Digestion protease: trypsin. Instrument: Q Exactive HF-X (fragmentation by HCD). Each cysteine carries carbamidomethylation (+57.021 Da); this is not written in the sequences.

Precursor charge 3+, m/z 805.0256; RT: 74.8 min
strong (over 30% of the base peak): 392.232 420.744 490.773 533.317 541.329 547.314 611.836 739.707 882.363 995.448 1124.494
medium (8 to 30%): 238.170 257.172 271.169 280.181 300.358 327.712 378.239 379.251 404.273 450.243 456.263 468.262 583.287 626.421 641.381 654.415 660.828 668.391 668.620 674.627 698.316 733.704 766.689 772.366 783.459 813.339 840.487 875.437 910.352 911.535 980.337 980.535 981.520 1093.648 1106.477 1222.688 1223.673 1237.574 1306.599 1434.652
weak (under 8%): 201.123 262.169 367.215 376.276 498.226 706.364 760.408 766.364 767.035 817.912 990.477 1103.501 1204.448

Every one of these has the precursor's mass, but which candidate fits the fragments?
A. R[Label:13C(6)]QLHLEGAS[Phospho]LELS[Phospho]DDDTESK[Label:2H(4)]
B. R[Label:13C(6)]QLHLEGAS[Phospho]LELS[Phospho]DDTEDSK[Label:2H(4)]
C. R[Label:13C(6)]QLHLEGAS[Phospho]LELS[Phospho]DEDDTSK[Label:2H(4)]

A fits best.

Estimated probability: 99%
Marked peaks:
ion	m/z
y2	238.170
b4^2	271.169
b5^2	327.712
y3	367.215
a3	376.276
b6^2	392.232
b3	404.273
b7^2	420.744
b8^2	456.263
y4	468.262
b9-98^2	490.773
y9-98^2	498.226
b4	541.329
b10-98^2	547.314
y5	583.287
b11-98^2	611.836
a5	626.421
b5	654.415
b11^2	660.828
y6	698.316
precursor-98^3	772.366
b6	783.459
y7	813.339
b7	840.487
y8-98	882.363
y8	980.337
b9-98	980.535
y9-98	995.448
y10-98	1124.494
y10-18	1204.448
y11-98	1237.574